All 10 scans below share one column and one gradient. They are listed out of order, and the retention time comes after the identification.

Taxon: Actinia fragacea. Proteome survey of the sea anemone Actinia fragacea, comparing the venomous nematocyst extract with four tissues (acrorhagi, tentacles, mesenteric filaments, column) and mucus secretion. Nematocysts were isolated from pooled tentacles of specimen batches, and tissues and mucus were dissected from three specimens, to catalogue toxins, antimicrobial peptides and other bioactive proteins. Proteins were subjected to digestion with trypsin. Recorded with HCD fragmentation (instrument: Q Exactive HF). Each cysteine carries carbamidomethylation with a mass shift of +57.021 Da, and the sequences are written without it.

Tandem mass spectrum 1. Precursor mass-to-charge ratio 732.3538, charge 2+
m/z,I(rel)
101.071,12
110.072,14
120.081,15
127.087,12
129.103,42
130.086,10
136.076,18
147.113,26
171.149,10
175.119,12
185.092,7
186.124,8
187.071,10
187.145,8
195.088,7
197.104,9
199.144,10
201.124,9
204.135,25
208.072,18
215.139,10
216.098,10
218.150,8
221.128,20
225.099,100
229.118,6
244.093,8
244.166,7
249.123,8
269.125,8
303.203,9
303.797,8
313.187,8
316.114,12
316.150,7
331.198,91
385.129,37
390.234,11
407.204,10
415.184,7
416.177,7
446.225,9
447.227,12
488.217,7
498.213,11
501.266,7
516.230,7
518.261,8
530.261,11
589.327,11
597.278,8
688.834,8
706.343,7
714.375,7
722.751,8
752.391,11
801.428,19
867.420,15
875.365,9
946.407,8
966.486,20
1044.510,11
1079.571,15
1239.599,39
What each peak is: y1 +K at 147.113 | y2 +G at 204.135 | y3 +V at 303.203 | y4 +S at 390.234 | y6 +AQ at 589.327 | y7 +Y at 752.391 | y8 +D at 867.420 | y9 +V at 966.486 | y10 +L at 1079.571 | y11 +C at 1239.599 | y12^2 +H at 688.834 | b2 +SH at 225.099 | b3 +C at 385.129 | b4 +L at 498.213 | b5 +V at 597.278 | b7 +DY at 875.365 | b8 +A at 946.407 | y1-H2O at 129.103 | y1-NH3 at 130.086 | y2-H2O at 186.124 | y5-NH3 at 501.266 | a2 at 197.104 | int. QS at 216.098 | int. CLVD at 488.217 | imm(Q) at 101.071 | imm(H) at 110.072 | imm(Y) at 136.076
Sequence: SHCLVDYAQSVGK, 0.99
Elution time: 31.5 minutes

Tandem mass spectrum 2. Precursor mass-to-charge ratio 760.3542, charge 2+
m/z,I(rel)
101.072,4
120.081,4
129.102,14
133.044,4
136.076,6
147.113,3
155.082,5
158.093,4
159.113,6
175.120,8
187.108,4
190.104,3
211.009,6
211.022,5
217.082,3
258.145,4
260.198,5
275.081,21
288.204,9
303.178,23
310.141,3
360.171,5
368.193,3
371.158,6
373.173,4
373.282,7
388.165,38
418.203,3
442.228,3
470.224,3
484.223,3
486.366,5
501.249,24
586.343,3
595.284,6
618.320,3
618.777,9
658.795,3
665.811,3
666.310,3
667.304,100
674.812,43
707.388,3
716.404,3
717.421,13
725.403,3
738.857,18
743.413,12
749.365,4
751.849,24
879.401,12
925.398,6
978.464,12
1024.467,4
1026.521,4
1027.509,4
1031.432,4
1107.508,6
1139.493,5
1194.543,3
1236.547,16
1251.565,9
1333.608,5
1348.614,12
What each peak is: y1 +R at 175.120 | y2 +Q at 303.178 | y4 +YE at 595.284 | y7 +TND at 925.398 | y8 +V at 1024.467 | y9 +D at 1139.493 | y10 +P at 1236.547 | y10^2 at 618.777 | y11 +P at 1333.608 | y11^2 at 667.304 | b2 +SV at 187.108 | y1-NH3 at 158.093 | y11-NH3^2 at 658.795 | a2 at 159.113 | p-NH3^2 at 751.849 | int. PPD at 310.141 | imm(Q) at 101.072 | imm(Y) at 136.076
Sequence: SVPPDVTNDYEQR, 0.99
Elution time: 29.5 minutes

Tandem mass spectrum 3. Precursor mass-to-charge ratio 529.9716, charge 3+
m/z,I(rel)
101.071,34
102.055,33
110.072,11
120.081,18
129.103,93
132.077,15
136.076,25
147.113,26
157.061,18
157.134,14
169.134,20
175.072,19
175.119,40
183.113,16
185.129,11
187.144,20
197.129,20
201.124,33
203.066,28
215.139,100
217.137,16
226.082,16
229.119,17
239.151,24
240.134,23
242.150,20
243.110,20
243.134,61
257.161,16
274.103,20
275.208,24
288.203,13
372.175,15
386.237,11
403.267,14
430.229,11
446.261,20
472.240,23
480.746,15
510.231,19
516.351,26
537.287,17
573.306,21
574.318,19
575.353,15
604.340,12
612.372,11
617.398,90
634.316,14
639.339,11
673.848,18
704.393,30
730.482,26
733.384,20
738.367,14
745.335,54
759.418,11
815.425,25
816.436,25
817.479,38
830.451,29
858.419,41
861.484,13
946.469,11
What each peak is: y1 +K at 147.113 | y2 +K at 275.208 | y3 +Q at 403.267 | y4 +L at 516.351 | y5 +T at 617.398 | y6 +I at 730.482 | b2 +SD at 203.066 | b3 +A at 274.103 | b7 at 745.335 | b8 +I at 858.419 | y1-H2O at 129.103 | y3-NH3 at 386.237 | a2 at 175.072 | int. LKDD at 472.240 | imm(Q) at 101.071
Sequence: SDALKDDIITLQKK, 0.99
Elution time: 33.3 minutes

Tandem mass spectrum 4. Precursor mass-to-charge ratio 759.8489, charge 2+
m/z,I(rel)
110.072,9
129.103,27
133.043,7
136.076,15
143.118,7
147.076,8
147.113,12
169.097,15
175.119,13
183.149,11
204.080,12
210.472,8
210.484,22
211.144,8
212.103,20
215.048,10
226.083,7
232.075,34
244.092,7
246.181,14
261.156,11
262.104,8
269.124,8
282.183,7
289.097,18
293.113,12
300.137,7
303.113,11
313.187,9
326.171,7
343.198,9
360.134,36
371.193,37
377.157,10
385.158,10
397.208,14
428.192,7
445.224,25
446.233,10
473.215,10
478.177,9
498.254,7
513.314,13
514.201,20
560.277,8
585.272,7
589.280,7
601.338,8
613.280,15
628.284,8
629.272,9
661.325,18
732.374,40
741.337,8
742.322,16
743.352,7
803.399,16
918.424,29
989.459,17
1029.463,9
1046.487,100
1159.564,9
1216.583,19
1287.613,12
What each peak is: y1 +K at 147.113 | y3 +GG at 261.156 | y5 +GQ at 446.233 | y6 +N at 560.277 | y7 +T at 661.325 | y8 +A at 732.374 | y9 +A at 803.399 | y10 +D at 918.424 | y11 +A at 989.459 | y12 +G at 1046.487 | y13 +I at 1159.564 | y14 +G at 1216.583 | y15 +A at 1287.613 | b2 +AC at 232.075 | b3 +A at 303.113 | b4 +G at 360.134 | b5 +I at 473.215 | y1-H2O at 129.103 | y12-NH3 at 1029.463 | a2 at 204.080 | a5 at 445.224 | int. GAD at 244.092 | int. CAG at 289.097 | imm(C(cam)) at 133.043
Sequence: ACAGIGADAATNGQGGK, 0.90
Elution time: 16.6 minutes

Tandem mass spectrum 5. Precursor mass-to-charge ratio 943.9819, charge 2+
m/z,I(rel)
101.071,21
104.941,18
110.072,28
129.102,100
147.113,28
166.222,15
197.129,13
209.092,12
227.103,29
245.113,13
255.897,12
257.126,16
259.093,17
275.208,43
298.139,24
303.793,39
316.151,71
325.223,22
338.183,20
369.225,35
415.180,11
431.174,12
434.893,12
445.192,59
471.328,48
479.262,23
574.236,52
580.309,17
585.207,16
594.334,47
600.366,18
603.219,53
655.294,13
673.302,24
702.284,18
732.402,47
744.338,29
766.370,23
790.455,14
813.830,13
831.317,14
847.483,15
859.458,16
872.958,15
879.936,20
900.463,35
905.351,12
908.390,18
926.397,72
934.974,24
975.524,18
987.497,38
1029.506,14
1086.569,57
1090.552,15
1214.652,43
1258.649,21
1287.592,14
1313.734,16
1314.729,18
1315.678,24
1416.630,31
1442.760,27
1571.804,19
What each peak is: y1 +K at 147.113 | y2 +K at 275.208 | y4 +PV at 471.328 | y5 +E at 600.366 | y8 +EEE at 987.497 | y9 +V at 1086.569 | y10 +K at 1214.652 | y11 +V at 1313.734 | y12 +E at 1442.760 | y13 +E at 1571.804 | b2 +(ac)-TT at 245.113 | b3 +A at 316.151 | b4 +E at 445.192 | b5 +E at 574.236 | b6 +V at 673.302 | b8 +KV at 900.463 | b9 +E at 1029.506 | b11 +EE at 1287.592 | b12 +E at 1416.630 | y1-H2O at 129.102 | b2-H2O at 227.103 | b3-H2O at 298.139 | b6-H2O at 655.294 | p-H2O^2 at 934.974 | int. PV at 197.129 | int. EE at 259.093 | int. PVK at 325.223 | int. TAEE at 431.174 | y11 13C at 1314.729
Sequence: (ac)-TTAEEVKVEEEEPVKK, 0.99
Elution time: 29.9 minutes

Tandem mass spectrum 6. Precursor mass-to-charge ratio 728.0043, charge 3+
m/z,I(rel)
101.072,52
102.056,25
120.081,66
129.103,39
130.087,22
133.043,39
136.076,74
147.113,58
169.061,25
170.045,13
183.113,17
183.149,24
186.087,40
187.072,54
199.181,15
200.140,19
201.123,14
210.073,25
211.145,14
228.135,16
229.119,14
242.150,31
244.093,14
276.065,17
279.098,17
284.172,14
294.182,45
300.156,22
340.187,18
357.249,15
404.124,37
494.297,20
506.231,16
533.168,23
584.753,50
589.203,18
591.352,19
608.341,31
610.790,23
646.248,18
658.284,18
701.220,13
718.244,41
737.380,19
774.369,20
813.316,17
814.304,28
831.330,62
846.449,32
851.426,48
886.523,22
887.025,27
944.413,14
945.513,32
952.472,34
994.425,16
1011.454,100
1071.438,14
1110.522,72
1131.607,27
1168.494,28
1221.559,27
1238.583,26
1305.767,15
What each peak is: y1 +K at 147.113 | y2 +F at 294.182 | y4 +SL at 494.297 | y5 +N at 608.341 | y6 +E at 737.380 | y7 +N at 851.426 | y8 +C at 1011.454 | y8^2 at 506.231 | y9 +V at 1110.522 | y10 +Q at 1238.583 | b2 +GQ at 186.087 | b5 +CDQ at 589.203 | b6 +E at 718.244 | b7 +L at 831.330 | b8 +I at 944.413 | y1-H2O at 129.103 | y1-NH3 at 130.087 | y8-NH3 at 994.425 | y10-NH3 at 1221.559 | y10-H2O^2 at 610.790 | b2-NH3 at 169.061 | b6-NH3 at 701.220 | b7-H2O at 813.316 | b7-NH3 at 814.304 | int. SL-H2O at 183.113 | int. QV-CO at 200.140 | int. SL at 201.123 | int. QV at 228.135 | int. IQ at 242.150 | int. DQ at 244.093 | int. CD at 276.065 | int. QCD at 404.124 | int. CDQE at 533.168 | imm(Q) at 101.072 | imm(E) at 102.056 | imm(F) at 120.081 | imm(C(cam)) at 133.043
Sequence: GQCDQELIQVCNENSLFK, 0.99
Elution time: 59.0 minutes

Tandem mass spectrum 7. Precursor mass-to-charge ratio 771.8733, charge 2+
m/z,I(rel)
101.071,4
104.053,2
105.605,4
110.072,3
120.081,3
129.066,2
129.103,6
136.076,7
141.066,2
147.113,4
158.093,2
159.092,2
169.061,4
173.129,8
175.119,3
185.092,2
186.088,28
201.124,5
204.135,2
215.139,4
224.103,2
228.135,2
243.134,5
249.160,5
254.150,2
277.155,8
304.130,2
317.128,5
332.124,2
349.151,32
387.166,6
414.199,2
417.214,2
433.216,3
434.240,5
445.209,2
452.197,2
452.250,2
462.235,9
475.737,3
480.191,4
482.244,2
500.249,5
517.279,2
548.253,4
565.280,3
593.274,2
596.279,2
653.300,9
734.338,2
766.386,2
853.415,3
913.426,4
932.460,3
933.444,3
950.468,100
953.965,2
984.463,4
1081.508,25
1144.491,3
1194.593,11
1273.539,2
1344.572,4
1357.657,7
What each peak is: y1 +R at 175.119 | y4 +GSN at 433.216 | y5 +Y at 596.279 | y6 +G at 653.300 | y7 +I at 766.386 | y8 +S at 853.415 | y9 +P at 950.468 | y9^2 at 475.737 | y10 +M at 1081.508 | y11 +L at 1194.593 | y12 +Y at 1357.657 | b2 +GQ at 186.088 | b3 +Y at 349.151 | b4 +L at 462.235 | b5 +M at 593.274 | y9-H2O at 932.460 | y9-NH3 at 933.444 | b2-NH3 at 169.061 | b3-NH3 at 332.124 | b4-NH3 at 445.209 | a2 at 158.093 | a4 at 434.240 | a5 at 565.280 | int. SI-CO at 173.129 | int. PS at 185.092 | int. SI at 201.124 | int. YL-CO at 249.160 | int. YL at 277.155 | imm(Q) at 101.071 | imm(M) at 104.053 | imm(Y) at 136.076
Sequence: GQYLMPSIGYGSNR, 0.99
Elution time: 49.9 minutes

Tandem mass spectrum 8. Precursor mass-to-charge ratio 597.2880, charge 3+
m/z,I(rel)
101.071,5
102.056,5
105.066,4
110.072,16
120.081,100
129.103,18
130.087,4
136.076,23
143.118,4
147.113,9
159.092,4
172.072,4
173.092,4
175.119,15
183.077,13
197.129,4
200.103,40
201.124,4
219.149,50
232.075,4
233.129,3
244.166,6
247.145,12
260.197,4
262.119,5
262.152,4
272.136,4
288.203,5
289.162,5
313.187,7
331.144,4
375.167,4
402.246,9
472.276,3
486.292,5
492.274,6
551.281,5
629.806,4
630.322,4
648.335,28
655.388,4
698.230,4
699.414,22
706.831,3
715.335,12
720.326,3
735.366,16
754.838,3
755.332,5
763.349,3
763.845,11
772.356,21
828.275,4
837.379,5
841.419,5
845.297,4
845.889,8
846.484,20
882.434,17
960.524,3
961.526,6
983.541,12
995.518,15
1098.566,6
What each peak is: y1 +R at 175.119 | y2 +N at 289.162 | y3 +L at 402.246 | y6 +TPV at 699.414 | y7 +F at 846.484 | y8 +H at 983.541 | y8^2 at 492.274 | y9 +D at 1098.566 | y10^2 +C at 629.806 | y12^2 +GN at 715.335 | y13^2 +N at 772.356 | y14^2 +F at 845.889 | b2 +VF at 247.145 | y2-NH3 at 272.136 | y13-H2O^2 at 763.349 | y13-NH3^2 at 763.845 | y14-NH3^2 at 837.379 | a2 at 219.149 | int. NG at 172.072 | int. PV at 197.129 | int. FN at 262.119 | imm(H) at 110.072 | imm(F) at 120.081
Sequence: VFNGNCDHFTPVLNR, 0.99
Elution time: 38.4 minutes

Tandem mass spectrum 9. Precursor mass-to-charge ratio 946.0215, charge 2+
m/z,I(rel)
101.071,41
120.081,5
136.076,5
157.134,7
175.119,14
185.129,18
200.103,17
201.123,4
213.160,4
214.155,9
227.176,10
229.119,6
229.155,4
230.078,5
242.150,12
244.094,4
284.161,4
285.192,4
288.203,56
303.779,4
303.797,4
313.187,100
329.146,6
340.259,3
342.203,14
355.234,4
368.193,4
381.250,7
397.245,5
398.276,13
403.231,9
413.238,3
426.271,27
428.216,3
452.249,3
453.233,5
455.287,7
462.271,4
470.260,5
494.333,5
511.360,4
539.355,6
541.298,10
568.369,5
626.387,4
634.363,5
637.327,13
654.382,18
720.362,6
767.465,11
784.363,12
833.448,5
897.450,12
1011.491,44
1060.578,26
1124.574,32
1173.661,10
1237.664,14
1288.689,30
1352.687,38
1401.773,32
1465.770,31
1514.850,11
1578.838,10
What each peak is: y1 +R at 175.119 | y2 +L at 288.203 | y3 +D at 403.231 | y5 +AY at 637.327 | y6 +M(ox) at 784.363 | y7 +L at 897.450 | y8 +N at 1011.491 | y9 +I at 1124.574 | y10 +L at 1237.664 | y11 +D at 1352.687 | y12 +L at 1465.770 | b2 +IA at 185.129 | b3 +Q at 313.187 | b4 +I at 426.271 | b5 +L at 539.355 | b6 +D at 654.382 | b7 +L at 767.465 | y6-CH4SO at 720.362 | y7-CH4SO at 833.448 | y9-CH4SO at 1060.578 | y10-CH4SO at 1173.661 | y11-CH4SO at 1288.689 | y12-CH4SO at 1401.773 | y13-CH4SO at 1514.850 | a2 at 157.134 | a3 at 285.192 | a4 at 398.276 | a5 at 511.360 | a6 at 626.387 | int. AQ at 200.103 | int. LD-CO at 201.123 | int. QI-CO at 214.155 | int. IL at 227.176 | int. LD at 229.119 | int. QI at 242.150 | int. ILD at 342.203 | int. QIL at 355.234 | int. ILDL at 455.287 | int. QILD at 470.260 | imm(Q) at 101.071 | imm(Y) at 136.076
Sequence: IAQILDLINLM(ox)AYDLR, 0.99
Elution time: 76.4 minutes

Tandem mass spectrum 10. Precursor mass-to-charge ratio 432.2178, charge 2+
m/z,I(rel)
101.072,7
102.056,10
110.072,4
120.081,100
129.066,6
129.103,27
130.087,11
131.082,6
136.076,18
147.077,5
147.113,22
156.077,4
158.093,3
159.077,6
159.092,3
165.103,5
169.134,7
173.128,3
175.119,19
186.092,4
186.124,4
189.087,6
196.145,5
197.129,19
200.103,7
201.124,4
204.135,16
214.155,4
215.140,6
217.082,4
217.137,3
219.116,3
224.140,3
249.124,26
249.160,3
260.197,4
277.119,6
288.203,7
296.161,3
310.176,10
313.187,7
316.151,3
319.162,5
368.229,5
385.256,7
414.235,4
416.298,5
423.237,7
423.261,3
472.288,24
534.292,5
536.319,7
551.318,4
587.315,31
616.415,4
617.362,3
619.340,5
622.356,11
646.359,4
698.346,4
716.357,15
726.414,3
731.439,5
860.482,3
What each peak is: y1 +R at 175.119 | y2 +L at 288.203 | y3 +P at 385.256 | y4 +S at 472.288 | y5 +D at 587.315 | y6 +E at 716.357 | b2 +FE at 277.119 | y1-NH3 at 158.093 | y3-NH3 at 368.229 | y6-H2O at 698.346 | a2 at 249.124 | imm(E) at 102.056 | imm(F) at 120.081
Sequence: FEDSPLR, 0.99
Elution time: 25.0 minutes